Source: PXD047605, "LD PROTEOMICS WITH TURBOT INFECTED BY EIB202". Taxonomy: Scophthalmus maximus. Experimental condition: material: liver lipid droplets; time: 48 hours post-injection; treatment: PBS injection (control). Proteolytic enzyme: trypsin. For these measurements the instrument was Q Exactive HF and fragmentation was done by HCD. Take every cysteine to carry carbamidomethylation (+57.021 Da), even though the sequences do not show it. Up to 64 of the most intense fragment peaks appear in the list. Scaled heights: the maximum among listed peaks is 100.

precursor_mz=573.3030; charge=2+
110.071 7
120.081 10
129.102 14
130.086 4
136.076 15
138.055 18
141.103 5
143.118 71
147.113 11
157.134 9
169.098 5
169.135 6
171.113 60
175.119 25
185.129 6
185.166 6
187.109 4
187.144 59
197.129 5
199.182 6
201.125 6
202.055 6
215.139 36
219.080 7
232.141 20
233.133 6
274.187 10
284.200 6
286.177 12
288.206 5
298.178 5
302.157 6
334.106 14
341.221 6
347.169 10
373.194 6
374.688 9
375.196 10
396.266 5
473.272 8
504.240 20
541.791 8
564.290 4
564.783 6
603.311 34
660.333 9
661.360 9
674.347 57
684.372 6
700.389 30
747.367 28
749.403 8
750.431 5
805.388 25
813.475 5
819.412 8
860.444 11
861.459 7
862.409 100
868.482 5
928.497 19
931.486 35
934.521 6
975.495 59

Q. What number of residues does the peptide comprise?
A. Peptide length = 11 residues.

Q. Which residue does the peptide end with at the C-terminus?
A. It is arginine (R).

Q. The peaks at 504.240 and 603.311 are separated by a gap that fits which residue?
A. The observed gap, 99.071, agrees with the residue mass of valine (V), 99.068.

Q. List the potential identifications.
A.
#1 AVLGMAVEAER, 0.99

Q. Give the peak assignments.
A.
y8: 862.409
a2: 143.118
b2: 171.113
y9: 975.495
y6: 674.347
y5: 603.311
y1: 175.119
y7: 805.388
y4: 504.240
y3: 375.196
b4: 341.221
y5++: 302.157
precursor-NH3++: 564.783
b3: 284.200

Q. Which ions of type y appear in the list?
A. y1, y3, y4, y5, y6, y7, y8 and y9.

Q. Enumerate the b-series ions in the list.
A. b2, b3 and b4.

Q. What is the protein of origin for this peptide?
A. Glycerate kinase (glyctk, A0A2U9BF46), residues 90 to 100 (other genes whose proteins hold it: 1).